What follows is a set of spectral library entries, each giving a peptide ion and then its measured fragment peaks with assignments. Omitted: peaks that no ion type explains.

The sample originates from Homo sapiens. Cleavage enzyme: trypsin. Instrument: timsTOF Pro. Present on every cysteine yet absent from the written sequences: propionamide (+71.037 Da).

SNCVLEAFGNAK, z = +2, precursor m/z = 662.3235
315.17; 13 (y3-17) | 332.19; 5 (y3) | 348.14; 7 (a3) | 376.13; 28 (b3) | 387.21; 9 (int CVL) | 516.25; 5 (int CVLE)
519.26; 7 (y5-17) | 536.28; 34 (y5) | 607.32; 70 (y6) | 736.36; 83 (y7) | 832.42; 15 (y8-17) | 849.45; 100 (y8)
948.51; 42 (y9) | 1122.56; 19 (y10)
How sure: 99%